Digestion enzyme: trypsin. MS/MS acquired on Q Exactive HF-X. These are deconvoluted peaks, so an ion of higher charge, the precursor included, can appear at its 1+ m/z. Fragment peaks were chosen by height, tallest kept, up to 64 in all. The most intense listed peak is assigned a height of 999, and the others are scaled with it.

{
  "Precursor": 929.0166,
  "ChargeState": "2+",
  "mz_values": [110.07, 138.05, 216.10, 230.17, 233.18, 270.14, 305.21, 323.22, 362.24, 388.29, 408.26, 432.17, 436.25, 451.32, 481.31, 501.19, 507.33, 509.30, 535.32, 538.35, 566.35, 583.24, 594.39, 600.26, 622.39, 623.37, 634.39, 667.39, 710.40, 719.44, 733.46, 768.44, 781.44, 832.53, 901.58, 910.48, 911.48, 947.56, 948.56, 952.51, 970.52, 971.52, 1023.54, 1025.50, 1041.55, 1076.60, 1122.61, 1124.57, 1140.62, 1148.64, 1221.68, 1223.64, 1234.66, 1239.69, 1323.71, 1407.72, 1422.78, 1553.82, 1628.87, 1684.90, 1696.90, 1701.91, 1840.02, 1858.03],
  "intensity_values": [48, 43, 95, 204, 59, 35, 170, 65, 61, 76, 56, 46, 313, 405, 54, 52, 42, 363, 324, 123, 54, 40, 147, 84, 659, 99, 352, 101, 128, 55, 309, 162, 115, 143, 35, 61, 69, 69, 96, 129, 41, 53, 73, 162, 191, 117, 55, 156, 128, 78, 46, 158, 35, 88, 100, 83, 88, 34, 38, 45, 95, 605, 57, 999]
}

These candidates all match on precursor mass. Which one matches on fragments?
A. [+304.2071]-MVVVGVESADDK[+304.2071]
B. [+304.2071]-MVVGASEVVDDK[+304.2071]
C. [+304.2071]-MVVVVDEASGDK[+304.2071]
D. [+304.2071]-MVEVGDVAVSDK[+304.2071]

[+304.2071]-MVVVVDEASGDK[+304.2071], candidate C. Counting the matched b and y ions gives 8 for A, 6 for B, 17 for C and 4 for D.

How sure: very strong, 99%
Labelled peaks:
216.10 internal ASG
305.21 tag ion
408.26 a1
436.25 b1
451.32 y1
507.33 a2
535.32 b2
566.35 y2
623.37 y3
634.39 b3
710.40 y4
733.46 b4
781.44 y5
832.53 b5
910.48 y6
911.48 y6 13C
947.56 b6
1025.50 y7
1076.60 b7
1124.57 y8
1223.64 y9
1234.66 b9